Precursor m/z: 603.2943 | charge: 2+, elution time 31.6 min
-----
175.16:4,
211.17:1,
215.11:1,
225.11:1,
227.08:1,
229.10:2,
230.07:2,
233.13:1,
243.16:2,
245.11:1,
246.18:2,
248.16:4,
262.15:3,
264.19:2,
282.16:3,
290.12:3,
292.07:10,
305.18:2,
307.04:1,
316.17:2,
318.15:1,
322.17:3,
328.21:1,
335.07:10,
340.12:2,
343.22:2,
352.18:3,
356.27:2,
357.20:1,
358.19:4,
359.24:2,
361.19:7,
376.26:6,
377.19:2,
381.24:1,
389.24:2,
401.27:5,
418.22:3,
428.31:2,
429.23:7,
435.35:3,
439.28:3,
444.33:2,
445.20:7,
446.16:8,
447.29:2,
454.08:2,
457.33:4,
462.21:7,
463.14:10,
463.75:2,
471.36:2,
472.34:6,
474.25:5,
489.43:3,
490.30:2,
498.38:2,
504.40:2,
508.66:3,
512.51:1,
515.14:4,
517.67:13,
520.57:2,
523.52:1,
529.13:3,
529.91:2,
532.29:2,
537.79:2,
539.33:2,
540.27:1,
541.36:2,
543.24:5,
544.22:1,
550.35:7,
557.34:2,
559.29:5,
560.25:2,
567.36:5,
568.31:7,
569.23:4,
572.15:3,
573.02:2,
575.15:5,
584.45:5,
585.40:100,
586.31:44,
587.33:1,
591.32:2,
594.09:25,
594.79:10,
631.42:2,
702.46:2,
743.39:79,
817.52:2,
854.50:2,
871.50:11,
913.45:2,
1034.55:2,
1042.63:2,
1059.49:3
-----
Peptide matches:
  GNYQPEQLEK - confident
Modifications: none
Formula: C52H80N14O19
Error: +1.4 ppm
Cleavages seen: 4 of 9
Protein match: Na(+)/H(+) antiporter subunit A (mrpA, Q9K2S2)
Taxon: Bacillus subtilis
Order not shown by the fragments: G1-N2, P5-E9
Assignments: 743.39 y6, 594.09 prec-H2O^2, 517.67 y8^2, 871.50 y7, 463.14 b4, 335.07 b3, 446.16 b4-NH3, 445.20 b4-H2O, 543.24 b5-NH3, 1059.49 b9, 447.29 b4-NH3 13C, 544.22 b5-NH3 13C

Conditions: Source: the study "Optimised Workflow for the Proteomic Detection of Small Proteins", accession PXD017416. The sample was obtained from Bacillus subtilis subsp. subtilis str. 168. The sample: strain: 168 trp+; material: cells; extract: trypsin digest; method: LTQ Orbitrap Elite, CID. The sample was digested using trypsin. Precursors were fragmented using CID. Low-resolution MS/MS; allow 0.5 m/z on fragment masses.